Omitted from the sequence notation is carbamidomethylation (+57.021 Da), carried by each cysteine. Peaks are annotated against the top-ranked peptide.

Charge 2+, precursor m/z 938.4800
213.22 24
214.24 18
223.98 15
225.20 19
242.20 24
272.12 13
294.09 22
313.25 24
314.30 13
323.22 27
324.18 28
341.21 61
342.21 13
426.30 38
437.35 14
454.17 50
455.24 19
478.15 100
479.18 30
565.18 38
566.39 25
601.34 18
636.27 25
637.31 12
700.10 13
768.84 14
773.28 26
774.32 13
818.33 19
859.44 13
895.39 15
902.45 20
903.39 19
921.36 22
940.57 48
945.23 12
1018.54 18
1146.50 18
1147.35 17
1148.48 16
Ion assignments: 223.98 is b2-H2O; 225.20 is b2-NH3; 242.20 is b2; 294.09 is y2; 313.25 is a3; 323.22 is b3-H2O; 324.18 is b3-NH3; 341.21 is b3; 426.30 is a4; 437.35 is b4-NH3; 454.17 is b4; 455.24 is b4 13C; 478.15 is y4; 479.18 is y4 13C; 565.18 is y5; 601.34 is b5; 636.27 is y6; 637.31 is y6 13C; 773.28 is y7; 774.32 is y7 13C; 859.44 is b7; 902.45 is y8; 1146.50 is y10
Plausible peptides:
  KLVLFEEDEHASPSFK: near certain
PTMs: none; Formula: C86H130N20O27; Monoisotopic mass: 1874.9414 Da; Intensity explained: 67%; Cleavages seen: 12 of 15; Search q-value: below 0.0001; Observed mass: 1874.945 Da; Residues whose order the peaks leave open: K1-L2, P13-S14, F15-K16

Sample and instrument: This sample is of Bacillus subtilis subsp. subtilis NCIB 3610 = ATCC 6051 = DSM 10 origin. Digestion enzyme: trypsin. Dissociation method: HCD. Fragment masses are of low resolution, good to about 0.5 m/z.